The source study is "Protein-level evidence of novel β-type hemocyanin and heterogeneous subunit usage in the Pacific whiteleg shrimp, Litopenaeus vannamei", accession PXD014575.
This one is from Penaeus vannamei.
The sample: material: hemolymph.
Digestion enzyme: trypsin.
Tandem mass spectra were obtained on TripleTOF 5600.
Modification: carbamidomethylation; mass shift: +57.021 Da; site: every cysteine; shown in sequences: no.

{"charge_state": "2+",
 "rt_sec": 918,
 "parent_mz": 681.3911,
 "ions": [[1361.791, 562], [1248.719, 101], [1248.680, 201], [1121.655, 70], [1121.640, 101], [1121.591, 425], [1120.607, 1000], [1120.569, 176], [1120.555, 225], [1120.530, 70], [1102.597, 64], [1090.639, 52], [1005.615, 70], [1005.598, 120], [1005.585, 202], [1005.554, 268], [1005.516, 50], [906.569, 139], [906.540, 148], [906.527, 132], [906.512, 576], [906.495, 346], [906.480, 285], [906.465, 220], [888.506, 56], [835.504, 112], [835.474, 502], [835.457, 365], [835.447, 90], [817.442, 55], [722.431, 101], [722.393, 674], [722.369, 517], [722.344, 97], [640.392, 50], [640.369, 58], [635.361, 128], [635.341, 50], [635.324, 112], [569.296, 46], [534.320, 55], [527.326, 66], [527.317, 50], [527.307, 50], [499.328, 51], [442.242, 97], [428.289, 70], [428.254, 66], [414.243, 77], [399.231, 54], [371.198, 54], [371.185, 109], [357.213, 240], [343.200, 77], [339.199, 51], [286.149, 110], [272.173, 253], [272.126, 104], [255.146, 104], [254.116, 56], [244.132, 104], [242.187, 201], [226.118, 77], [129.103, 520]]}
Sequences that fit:
1. IKDVAISTYVPR (99%)
Chemical formula: C62H104N16O18
Mass error: -2.8 ppm
Matched intensity: 46%
Cleavages seen: 8 of 11
From protein: Hemocyanin (C7M84_018725, A0A3R7P7W3)
Protein positions: 457-468
Precursor neutral mass: 1360.768 Da
Order not fixed by the main ion series: T8-V10, P11-R12
Ion assignments:
b2: 242.187
y2-NH3: 255.146
y2: 272.173
b3-H2O: 339.199
KDV internal: 343.200
b3: 357.213
a5: 499.328
b5: 527.317
y5: 635.361
b6: 640.392
y6: 722.393
y7-H2O: 817.442
y7: 835.474
y8-H2O: 888.506
y8: 906.512
y9: 1005.585
b10: 1090.639
y10-H2O: 1102.597
y10: 1120.607
y11: 1248.680
prec: 1361.791